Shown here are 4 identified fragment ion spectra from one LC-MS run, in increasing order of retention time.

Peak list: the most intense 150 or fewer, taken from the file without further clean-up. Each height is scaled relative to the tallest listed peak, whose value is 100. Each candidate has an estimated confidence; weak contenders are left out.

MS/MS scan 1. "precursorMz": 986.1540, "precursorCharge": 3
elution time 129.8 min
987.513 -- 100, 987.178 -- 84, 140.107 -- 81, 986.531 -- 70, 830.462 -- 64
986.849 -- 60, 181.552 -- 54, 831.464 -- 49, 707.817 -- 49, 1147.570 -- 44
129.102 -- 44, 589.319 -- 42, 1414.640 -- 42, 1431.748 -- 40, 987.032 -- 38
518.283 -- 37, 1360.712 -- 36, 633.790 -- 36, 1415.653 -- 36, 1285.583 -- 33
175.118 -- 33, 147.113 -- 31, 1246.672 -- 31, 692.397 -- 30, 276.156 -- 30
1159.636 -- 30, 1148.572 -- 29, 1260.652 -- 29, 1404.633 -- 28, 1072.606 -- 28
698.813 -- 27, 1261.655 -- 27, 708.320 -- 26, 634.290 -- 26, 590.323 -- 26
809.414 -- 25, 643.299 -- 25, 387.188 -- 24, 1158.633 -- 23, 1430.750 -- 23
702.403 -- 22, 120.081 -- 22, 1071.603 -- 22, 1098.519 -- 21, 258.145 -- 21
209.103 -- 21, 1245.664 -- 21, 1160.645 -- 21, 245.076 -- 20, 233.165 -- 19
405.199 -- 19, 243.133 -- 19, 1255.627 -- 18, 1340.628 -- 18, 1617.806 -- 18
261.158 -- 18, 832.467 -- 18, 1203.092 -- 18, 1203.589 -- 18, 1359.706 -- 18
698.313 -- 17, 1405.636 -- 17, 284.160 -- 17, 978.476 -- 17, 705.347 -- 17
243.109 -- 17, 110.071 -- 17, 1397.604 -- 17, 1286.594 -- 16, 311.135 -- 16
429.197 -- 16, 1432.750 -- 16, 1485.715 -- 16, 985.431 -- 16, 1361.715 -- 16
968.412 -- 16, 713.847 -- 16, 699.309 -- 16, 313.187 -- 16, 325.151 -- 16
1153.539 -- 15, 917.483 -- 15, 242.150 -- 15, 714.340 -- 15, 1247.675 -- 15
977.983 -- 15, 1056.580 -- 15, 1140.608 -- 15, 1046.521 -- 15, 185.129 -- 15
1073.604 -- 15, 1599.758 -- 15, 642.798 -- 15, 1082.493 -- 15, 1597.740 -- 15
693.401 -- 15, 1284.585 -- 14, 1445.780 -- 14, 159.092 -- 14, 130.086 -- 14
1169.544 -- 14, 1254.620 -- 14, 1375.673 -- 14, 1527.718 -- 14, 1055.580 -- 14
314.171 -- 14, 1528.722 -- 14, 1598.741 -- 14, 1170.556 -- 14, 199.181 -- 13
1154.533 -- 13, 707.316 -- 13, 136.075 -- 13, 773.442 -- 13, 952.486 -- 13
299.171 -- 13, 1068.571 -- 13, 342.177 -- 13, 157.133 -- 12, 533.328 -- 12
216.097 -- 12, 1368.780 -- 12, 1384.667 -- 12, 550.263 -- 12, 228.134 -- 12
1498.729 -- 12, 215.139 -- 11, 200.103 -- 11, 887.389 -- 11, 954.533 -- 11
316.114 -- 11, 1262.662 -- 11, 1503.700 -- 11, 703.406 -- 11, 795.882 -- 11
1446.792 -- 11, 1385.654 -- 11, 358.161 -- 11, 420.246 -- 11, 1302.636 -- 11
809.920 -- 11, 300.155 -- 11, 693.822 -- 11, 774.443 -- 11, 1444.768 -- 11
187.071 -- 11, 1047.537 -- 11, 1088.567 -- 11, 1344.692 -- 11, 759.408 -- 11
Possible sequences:
* QAQQERDELADEIANSSGK[Propionyl]GALALEEK | 0.90
Identified fragments: 129.102 (y1-H2O); 130.086 (y1-NH3); 147.113 (y1); 200.103 (b2); 242.150 (int GAL); 258.145 (y2-H2O); 276.156 (y2); 299.171 (int IAN); 300.155 (int LAD); 311.135 (b3-NH3); 313.187 (int K[Propionyl]GA); 314.171 (int ELA); 316.114 (int ADE); 358.161 (int DEL); 387.188 (y3-H2O); 405.199 (y3); 429.197 (int DELA); 518.283 (y4); 589.319 (y5); 590.323 (y5 M+1); 633.790 (b11-H2O^2); 634.290 (b11-H2O^2 M+1); 642.798 (b11^2); 698.313 (b12-H2O^2); 698.813 (b12-H2O^2 M+1); 699.309 (b12-H2O^2 M+2); 702.403 (y6); 703.406 (y6 M+1); 707.316 (b12^2); 773.442 (y7); 774.443 (y7 M+1); 830.462 (y8); 831.464 (y8 M+1); 832.467 (y8 M+2); 968.412 (b8-NH3); 1071.603 (y10); 1072.606 (y10 M+1); 1073.604 (y10 M+2); 1098.519 (b9); 1158.633 (y11); 1159.636 (y11 M+1); 1160.645 (y11 M+2); 1169.544 (b10); 1170.556 (b10 M+1); 1245.664 (y12); 1246.672 (y12 M+1); 1247.675 (y12 M+2); 1284.585 (b11); 1359.706 (y13); 1430.750 (y14); 1431.748 (y14 M+1); 1432.750 (y14 M+2); 1597.740 (b14); 1598.741 (b14 M+1); 1599.758 (b14 M+2)

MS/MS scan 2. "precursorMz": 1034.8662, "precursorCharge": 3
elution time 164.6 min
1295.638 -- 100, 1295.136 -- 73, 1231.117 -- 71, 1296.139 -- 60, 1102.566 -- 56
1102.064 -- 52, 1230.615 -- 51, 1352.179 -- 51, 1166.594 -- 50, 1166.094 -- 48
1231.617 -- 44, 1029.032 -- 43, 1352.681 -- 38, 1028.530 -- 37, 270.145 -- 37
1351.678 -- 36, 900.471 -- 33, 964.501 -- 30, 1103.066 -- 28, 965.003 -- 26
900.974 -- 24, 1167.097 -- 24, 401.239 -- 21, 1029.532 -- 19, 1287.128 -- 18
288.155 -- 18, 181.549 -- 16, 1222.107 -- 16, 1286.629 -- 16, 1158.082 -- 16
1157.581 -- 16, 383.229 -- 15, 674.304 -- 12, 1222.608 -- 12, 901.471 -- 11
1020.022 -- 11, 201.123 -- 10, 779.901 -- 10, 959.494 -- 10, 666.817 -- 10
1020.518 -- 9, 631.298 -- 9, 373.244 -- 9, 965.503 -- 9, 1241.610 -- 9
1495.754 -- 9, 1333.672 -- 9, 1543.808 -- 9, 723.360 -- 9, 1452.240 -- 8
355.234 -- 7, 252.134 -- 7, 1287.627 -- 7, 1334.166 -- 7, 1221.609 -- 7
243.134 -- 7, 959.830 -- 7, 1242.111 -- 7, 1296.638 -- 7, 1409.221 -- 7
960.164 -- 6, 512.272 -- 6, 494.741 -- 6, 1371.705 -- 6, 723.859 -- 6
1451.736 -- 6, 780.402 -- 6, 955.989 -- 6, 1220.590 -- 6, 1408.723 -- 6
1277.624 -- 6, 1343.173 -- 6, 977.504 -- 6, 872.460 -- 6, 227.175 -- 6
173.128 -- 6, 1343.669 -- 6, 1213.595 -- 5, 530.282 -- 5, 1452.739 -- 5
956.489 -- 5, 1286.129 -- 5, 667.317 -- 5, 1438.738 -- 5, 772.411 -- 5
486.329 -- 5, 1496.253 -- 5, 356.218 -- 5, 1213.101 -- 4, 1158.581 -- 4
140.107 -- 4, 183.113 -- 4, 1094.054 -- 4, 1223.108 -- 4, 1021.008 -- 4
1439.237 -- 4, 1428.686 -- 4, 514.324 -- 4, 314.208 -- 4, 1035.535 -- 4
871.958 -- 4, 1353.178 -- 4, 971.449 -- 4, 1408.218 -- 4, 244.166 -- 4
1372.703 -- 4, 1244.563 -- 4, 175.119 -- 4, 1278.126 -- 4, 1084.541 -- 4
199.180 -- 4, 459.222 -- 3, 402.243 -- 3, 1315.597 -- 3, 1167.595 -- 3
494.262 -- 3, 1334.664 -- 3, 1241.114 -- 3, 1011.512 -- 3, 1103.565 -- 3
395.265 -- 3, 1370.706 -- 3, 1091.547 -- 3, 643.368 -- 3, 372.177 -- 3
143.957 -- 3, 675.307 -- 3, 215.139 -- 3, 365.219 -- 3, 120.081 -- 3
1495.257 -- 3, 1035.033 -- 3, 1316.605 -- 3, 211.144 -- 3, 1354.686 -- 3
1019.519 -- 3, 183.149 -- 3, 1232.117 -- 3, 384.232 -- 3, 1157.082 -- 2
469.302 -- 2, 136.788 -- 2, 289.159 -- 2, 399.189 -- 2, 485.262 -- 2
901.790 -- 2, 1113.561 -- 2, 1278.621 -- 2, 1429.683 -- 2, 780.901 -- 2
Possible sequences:
* ISSLLEEQFQQGK[Propionyl]LLAC[Carbamidomethyl]IASRPGQC[Carbamidomethyl]GR | 0.90
Identified fragments: 120.081 (imm(F)); 173.128 (a2); 175.119 (y1); 183.113 (b2-H2O); 199.180 (int LL-CO); 201.123 (b2); 215.139 (int LE-CO); 227.175 (int LL); 243.134 (int LE); 270.145 (b3-H2O); 288.155 (b3); 289.159 (b3 M+1); 314.208 (int SLL); 355.234 (int GK[Propionyl]L); 356.218 (int LLE); 372.177 (int LEE); 373.244 (a4); 383.229 (b4-H2O); 384.232 (b4-H2O M+1); 401.239 (b4); 402.243 (b4 M+1); 459.222 (y8^2); 485.262 (int LLEE); 486.329 (a5); 494.741 (y9^2); 514.324 (b5); 631.298 (y11^2); 643.368 (b6); 666.817 (y12^2); 667.317 (y12^2 M+1); 674.304 (y6); 675.307 (y6 M+1); 723.360 (y13^2); 723.859 (y13^2 M+1); 772.411 (b7); 779.901 (y14^2); 780.402 (y14^2 M+1); 780.901 (y14^2 M+2); 871.958 (y15^2); 872.460 (y15^2 M+1); 900.471 (b8); 901.471 (b8 M+1); 955.989 (y17-NH3^2); 956.489 (y17-NH3^2 M+1); 964.501 (y17^2); 965.003 (y17^2 M+1); 965.503 (y17^2 M+2); 971.449 (y9-NH3); 1019.519 (y18-H2O^2); 1020.022 (y18-NH3^2); 1020.518 (y18-NH3^2 M+1); 1028.530 (y18^2); 1029.032 (y18^2 M+1); 1029.532 (y18^2 M+2); 1084.541 (y10-NH3); 1102.064 (y19^2); 1102.566 (y19^2 M+1); 1103.066 (y19^2 M+2); 1103.565 (y19^2 M+3); 1157.082 (y20-H2O^2); 1157.581 (b10-H2O); 1158.581 (b10-H2O M+1); 1166.094 (y20^2); 1166.594 (y20^2 M+1); 1167.097 (y20^2 M+2); 1167.595 (y20^2 M+3); 1221.609 (y21-H2O^2); 1222.107 (y21-NH3^2); 1222.608 (y21-NH3^2 M+1); 1223.108 (y21-NH3^2 M+2); 1230.615 (y21^2); 1231.117 (y21^2 M+1); 1231.617 (y21^2 M+2); 1232.117 (y21^2 M+3); 1244.563 (y11-NH3); 1286.129 (y22-H2O^2); 1286.629 (b11-NH3); 1287.627 (b11-NH3 M+1); 1295.136 (y22^2); 1295.638 (y22^2 M+1); 1296.139 (y22^2 M+2); 1296.638 (y22^2 M+3); 1315.597 (y12-NH3); 1316.605 (y12-NH3 M+1); 1343.173 (y23-NH3^2); 1343.669 (y23-NH3^2 M+1); 1351.678 (y23^2); 1352.179 (y23^2 M+1); 1352.681 (y23^2 M+2); 1353.178 (y23^2 M+3); 1408.218 (y24^2); 1408.723 (y24^2 M+1); 1409.221 (y24^2 M+2); 1428.686 (y13-NH3); 1429.683 (y13-NH3 M+1); 1451.736 (y25^2); 1452.240 (y25^2 M+1); 1452.739 (y25^2 M+2); 1495.257 (y26^2); 1495.754 (y26^2 M+1); 1496.253 (y26^2 M+2)

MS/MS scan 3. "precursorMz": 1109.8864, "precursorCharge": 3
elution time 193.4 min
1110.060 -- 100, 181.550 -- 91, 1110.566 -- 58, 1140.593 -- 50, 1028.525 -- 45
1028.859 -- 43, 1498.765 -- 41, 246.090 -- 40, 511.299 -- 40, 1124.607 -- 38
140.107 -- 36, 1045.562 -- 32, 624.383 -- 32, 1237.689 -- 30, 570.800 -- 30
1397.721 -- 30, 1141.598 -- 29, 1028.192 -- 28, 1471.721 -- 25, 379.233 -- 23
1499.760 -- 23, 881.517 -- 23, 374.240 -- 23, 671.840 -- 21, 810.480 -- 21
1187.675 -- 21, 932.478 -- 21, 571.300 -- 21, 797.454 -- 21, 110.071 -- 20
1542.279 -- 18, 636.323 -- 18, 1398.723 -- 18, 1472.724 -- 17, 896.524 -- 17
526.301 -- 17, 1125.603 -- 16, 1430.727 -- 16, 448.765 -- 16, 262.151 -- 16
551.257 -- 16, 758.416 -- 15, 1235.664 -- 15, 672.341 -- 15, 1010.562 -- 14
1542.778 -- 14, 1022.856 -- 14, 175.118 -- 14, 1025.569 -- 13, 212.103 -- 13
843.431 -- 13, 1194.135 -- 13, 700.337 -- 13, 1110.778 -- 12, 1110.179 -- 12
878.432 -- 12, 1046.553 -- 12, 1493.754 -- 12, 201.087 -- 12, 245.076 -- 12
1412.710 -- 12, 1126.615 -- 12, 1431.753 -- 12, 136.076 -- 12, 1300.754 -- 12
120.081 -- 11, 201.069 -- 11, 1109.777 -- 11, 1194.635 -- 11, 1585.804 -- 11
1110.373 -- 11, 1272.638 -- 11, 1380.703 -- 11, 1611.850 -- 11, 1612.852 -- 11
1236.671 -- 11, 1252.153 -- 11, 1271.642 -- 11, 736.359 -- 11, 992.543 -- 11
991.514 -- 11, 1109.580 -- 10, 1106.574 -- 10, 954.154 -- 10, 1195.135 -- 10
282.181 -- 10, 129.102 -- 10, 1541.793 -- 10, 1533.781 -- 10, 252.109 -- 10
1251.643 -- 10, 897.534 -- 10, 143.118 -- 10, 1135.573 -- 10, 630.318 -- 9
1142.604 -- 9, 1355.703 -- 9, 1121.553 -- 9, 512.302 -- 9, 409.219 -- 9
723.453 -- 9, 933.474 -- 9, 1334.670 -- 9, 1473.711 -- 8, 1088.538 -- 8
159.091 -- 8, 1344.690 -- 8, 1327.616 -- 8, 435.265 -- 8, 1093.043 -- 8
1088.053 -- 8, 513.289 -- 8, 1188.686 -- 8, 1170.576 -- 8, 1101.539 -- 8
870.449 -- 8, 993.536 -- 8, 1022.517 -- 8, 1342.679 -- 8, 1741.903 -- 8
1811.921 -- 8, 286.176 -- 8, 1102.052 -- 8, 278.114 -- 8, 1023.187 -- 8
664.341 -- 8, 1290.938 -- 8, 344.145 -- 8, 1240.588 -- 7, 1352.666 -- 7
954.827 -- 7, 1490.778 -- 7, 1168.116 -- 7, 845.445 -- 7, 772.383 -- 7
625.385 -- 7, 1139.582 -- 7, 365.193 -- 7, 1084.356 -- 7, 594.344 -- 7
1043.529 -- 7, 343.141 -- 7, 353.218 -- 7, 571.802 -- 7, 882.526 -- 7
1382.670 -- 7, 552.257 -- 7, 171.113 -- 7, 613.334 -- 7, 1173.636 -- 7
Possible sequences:
* MNPPK[Propionyl]FSK[Propionyl]VEDMAELTC[Carbamidomethyl]LNEASVLHNLK | 0.90
Identified fragments: 110.071 (imm(H)); 120.081 (imm(F)); 129.102 (y1-H2O); 246.090 (b2); 343.141 (b3); 344.145 (int VED); 365.193 (int LHN); 374.240 (y3); 379.233 (int PPK[Propionyl]); 511.299 (y4); 512.302 (y4 M+1); 526.301 (int PPK[Propionyl]F); 613.334 (int PPK[Propionyl]FS); 624.383 (y5); 625.385 (y5 M+1); 723.453 (y6); 797.454 (int PPK[Propionyl]FSK[Propionyl]); 810.480 (y7); 881.517 (y8); 882.526 (y8 M+1); 992.543 (y9-H2O); 1010.562 (y9); 1028.192 (y26^3); 1028.525 (y26^3 M+1); 1028.859 (y26^3 M+2); 1124.607 (y10); 1125.603 (y10 M+1); 1126.615 (y10 M+2); 1237.689 (y11); 1352.666 (y23^2); 1380.703 (y12-NH3); 1397.721 (y12); 1398.723 (y12 M+1); 1498.765 (y13); 1499.760 (y13 M+1); 1541.793 (y26^2); 1611.850 (y14); 1612.852 (y14 M+1); 1811.921 (y16)

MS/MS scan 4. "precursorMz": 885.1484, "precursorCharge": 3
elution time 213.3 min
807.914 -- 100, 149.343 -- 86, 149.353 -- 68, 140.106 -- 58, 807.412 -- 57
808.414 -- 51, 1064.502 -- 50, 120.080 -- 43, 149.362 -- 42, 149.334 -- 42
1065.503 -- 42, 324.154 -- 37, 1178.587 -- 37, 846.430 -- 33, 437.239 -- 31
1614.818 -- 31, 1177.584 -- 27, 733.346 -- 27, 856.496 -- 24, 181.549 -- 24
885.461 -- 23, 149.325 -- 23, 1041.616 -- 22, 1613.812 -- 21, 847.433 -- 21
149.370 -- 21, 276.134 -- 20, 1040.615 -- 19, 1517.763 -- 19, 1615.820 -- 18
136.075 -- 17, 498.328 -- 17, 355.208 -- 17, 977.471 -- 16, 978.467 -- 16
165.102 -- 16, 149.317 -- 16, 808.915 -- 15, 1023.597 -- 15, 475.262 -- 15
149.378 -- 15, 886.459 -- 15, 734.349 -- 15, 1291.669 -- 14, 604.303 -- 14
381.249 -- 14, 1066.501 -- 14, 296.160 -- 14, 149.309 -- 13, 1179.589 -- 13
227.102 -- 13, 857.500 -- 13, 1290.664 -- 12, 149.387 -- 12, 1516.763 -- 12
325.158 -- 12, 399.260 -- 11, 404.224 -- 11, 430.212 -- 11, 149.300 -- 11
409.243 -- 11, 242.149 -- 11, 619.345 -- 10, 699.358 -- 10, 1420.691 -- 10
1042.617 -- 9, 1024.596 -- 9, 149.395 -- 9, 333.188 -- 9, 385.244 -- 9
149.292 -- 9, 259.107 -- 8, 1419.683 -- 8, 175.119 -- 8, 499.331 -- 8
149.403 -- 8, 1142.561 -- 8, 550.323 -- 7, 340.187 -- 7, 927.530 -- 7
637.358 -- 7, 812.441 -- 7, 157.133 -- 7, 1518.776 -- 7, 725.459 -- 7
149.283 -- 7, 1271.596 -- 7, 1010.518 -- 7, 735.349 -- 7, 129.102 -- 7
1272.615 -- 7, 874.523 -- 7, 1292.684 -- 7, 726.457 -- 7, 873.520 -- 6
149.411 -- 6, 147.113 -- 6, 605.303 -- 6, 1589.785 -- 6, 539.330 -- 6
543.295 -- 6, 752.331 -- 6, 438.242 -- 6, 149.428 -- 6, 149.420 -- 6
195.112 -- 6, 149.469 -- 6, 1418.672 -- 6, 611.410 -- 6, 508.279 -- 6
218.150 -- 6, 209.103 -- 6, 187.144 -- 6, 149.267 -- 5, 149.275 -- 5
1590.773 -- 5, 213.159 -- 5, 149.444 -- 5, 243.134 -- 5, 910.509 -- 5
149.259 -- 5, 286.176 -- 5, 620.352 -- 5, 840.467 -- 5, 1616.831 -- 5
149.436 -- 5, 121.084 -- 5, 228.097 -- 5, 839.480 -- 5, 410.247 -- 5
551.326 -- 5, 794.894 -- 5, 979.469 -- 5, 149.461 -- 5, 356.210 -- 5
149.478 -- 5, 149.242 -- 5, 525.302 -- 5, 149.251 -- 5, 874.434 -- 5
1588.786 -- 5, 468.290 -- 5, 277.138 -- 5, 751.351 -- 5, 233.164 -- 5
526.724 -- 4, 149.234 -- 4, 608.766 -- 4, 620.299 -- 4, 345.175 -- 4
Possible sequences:
* ITK[Propionyl]VLNMK[Propionyl]PPEILSMIEEAAGTR | 0.85
Identified fragments: 175.119 (y1); 187.144 (a2); 324.154 (int PPE); 325.158 (int PPE M+1); 333.188 (y3); 340.187 (int PEI); 381.249 (b3-H2O); 385.244 (int TK[Propionyl]V); 399.260 (b3); 404.224 (y4); 430.212 (int NMK[Propionyl]); 437.239 (int PPEI); 438.242 (int PPEI M+1); 475.262 (y5); 498.328 (b4); 499.331 (b4 M+1); 508.279 (int K[Propionyl]PPE); 543.295 (int LNMK[Propionyl]); 550.323 (int PPEIL); 551.326 (int PPEIL M+1); 604.303 (y6); 605.303 (y6 M+1); 611.410 (b5); 637.358 (int PPEILS); 725.459 (b6); 726.457 (b6 M+1); 733.346 (y7); 734.349 (y7 M+1); 735.349 (y7 M+2); 807.412 (y15^2); 807.914 (y15^2 M+1); 808.414 (y15^2 M+2); 808.915 (y15^2 M+3); 846.430 (y8); 847.433 (y8 M+1); 856.496 (b7); 857.500 (b7 M+1); 977.471 (y9); 978.467 (y9 M+1); 979.469 (y9 M+2); 1023.597 (b8-NH3); 1024.596 (b8-NH3 M+1); 1040.615 (b8); 1041.616 (b8 M+1); 1042.617 (b8 M+2); 1064.502 (y10); 1065.503 (y10 M+1); 1066.501 (y10 M+2); 1177.584 (y11); 1178.587 (y11 M+1); 1179.589 (y11 M+2); 1290.664 (y12); 1291.669 (y12 M+1); 1516.763 (y14); 1517.763 (y14 M+1); 1518.776 (y14 M+2); 1613.812 (y15); 1614.818 (y15 M+1); 1615.820 (y15 M+2); 1616.831 (y15 M+3)

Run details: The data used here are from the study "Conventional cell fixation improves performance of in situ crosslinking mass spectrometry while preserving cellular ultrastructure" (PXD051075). Organisms in this study: Escherichia coli and Homo sapiens. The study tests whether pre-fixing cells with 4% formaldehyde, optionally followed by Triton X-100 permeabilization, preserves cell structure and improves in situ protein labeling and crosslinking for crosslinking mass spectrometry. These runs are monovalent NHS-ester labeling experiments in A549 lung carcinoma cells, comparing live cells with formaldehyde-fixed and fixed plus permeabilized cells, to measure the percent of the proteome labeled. Proteins were cut into peptides with trypsin. Acquisition: HCD on Orbitrap Eclipse.